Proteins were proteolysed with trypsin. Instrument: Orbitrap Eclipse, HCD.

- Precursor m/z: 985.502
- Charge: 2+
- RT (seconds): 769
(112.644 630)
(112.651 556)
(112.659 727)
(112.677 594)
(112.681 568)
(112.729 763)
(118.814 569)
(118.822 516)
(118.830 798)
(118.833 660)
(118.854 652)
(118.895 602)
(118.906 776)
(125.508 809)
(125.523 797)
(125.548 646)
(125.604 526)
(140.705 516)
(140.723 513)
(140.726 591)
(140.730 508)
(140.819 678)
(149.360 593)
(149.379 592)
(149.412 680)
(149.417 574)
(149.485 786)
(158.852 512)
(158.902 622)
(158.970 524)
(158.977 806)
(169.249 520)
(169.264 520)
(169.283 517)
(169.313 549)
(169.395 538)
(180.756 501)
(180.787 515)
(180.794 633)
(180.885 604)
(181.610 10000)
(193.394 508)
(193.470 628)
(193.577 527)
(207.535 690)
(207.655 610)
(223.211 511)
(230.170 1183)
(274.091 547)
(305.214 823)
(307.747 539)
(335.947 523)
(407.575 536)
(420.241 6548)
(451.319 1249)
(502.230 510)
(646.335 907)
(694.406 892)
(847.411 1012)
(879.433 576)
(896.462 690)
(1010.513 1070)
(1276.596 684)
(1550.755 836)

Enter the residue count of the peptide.
Residue count: 12.

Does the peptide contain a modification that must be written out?
Yes. To report: a TMTpro tag on the N-terminus and a TMTpro tag on K12.

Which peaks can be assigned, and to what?
intact tag 305.214
b1 420.241
y1 451.319
b3 646.335
y3 694.406
b5 847.411
y5-NH3 879.433
y5 896.462
y6 1010.513
b9 1276.596
y11 1550.755

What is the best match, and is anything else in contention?
[TMTpro]-DPESNINSDNEK[TMTpro] (very strong)

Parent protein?
ATP-dependent DNA/RNA helicase DHX36 (DHX36, Q9H2U1), residues 818 to 829.

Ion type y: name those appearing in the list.
y1, y3, y5, y6 and y11.

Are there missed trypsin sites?
Missed sites: 0.

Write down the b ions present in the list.
b1, b3, b5 and b9.